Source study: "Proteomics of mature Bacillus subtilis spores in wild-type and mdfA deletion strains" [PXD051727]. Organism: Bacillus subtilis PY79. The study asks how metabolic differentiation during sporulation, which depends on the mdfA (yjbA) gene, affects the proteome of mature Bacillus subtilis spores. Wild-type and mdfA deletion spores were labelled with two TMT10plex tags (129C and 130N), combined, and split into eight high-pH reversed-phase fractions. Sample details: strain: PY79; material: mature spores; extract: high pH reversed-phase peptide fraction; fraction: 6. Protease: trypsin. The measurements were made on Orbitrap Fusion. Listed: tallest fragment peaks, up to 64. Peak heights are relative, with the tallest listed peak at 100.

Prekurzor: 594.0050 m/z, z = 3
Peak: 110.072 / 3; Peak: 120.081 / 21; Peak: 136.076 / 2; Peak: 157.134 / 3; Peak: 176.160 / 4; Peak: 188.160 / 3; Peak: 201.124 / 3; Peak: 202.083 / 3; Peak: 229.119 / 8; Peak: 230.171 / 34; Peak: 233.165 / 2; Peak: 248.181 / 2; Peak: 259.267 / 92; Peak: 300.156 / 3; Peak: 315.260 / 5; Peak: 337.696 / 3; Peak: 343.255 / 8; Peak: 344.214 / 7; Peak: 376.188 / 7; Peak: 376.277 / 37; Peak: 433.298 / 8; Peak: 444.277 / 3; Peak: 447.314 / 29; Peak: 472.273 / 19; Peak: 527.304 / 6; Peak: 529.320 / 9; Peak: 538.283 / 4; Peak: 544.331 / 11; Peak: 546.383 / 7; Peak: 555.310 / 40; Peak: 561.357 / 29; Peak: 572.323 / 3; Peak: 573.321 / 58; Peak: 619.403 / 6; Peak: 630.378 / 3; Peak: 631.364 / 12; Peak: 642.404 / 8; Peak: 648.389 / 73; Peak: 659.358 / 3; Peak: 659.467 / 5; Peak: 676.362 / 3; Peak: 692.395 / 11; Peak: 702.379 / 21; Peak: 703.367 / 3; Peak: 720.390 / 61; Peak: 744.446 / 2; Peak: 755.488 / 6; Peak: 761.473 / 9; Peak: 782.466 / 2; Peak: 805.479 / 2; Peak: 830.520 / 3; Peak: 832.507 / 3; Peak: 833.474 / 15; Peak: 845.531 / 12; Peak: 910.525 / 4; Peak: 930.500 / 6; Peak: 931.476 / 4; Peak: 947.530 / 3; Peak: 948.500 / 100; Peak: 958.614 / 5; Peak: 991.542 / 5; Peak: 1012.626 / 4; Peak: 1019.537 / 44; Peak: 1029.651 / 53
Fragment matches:
- y1 +K[TMT6plex], 376.277
- y2 +A, 447.314
- y3 +N, 561.357
- y4 +S, 648.389
- y5 +I, 761.473
- y6 +A, 832.507
- y7 +D, 947.530
- b1 +[TMT6plex]-N, 344.214
- b2 +Q, 472.273
- b3 +T, 573.321
- b4 +F, 720.390
- b5 +L, 833.474
- b6 +D, 948.500
- b7 +A, 1019.537
- y3-NH3, 544.331
- y4-H2O, 630.378
- y4-NH3, 631.364
- y5-NH3, 744.446
- b3-H2O, 555.310
- b4-H2O, 702.379
- b4-NH3, 703.367
- b6-NH3, 931.476
- a2, 444.277
- a4, 692.395
- a5, 805.479
- a7, 991.542
- int IS, 201.124
- int SN, 202.083
- int LD, 229.119
- int LDA, 300.156
- int FLD, 376.188
- imm. F, 120.081
- tag ion, 230.171
Proposed peptide: [TMT6plex]-NQTFLDAISNAK[TMT6plex] [confident]
Elemental formula: C73[13C]8H132N18[15N]2O24
Calculated mass: 1778.9932 Da
Precursor mass error: -0.0 ppm
Backbone bonds with an ion: 11 of 11
Source protein: 2,3-bisphosphoglycerate-independent phosphoglycerate mutase (gpmI, P39773)
Neutral mass: 1778.993 Da